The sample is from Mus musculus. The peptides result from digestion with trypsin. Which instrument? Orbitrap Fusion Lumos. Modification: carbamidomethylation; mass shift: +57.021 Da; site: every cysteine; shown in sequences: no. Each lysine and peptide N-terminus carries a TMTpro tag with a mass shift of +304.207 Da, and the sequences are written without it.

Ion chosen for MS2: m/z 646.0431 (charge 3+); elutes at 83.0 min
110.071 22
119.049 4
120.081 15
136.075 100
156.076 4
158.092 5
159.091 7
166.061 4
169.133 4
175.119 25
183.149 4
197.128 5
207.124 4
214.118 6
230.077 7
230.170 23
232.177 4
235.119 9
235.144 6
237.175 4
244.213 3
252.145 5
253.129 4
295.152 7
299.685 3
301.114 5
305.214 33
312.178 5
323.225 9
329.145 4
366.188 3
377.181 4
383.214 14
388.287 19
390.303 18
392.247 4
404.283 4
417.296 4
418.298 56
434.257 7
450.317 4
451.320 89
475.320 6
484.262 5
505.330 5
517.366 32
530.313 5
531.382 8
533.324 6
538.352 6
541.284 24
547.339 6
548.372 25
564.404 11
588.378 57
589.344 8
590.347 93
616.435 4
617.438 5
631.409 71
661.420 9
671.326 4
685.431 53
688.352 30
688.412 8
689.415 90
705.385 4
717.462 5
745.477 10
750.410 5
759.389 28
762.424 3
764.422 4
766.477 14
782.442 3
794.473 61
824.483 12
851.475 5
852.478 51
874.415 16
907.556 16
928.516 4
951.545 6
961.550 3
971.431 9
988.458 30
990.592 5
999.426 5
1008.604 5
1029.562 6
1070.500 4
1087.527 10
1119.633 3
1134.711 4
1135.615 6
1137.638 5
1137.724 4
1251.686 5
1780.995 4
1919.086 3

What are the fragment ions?
451.320 (y1) | 588.378 (y2) | 685.431 (y3) | 928.516 (y5) | 1029.562 (y6) | 418.298 (b1) | 517.366 (b2) | 631.409 (b3) | 794.473 (b4) | 907.556 (b5) | 1008.604 (b6) | 1137.638 (b7) | 1251.686 (b8) | 782.442 (y4-NH3) | 990.592 (b6-H2O) | 1119.633 (b7-H2O) | 390.303 (a1) | 766.477 (a4) | 207.124 (int. PH-CO) | 214.118 (int. VN) | 235.119 (int. PH) | 377.181 (int. VNY) | 110.071 (imm. H) | 136.075 (imm. Y) | 305.214 (cleaved tag)

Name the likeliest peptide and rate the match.
* IVNYLTENPHK: very strong, 99%

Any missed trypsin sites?
There are none.

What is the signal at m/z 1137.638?
The peak at m/z 1137.638 belongs to b7, i.e. the first 7 residues (IVNYLTE), charge 1+.

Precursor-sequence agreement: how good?
0.0 ppm, based on a calculated m/z of 646.0431.

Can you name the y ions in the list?
y1, y2, y3, y5 and y6.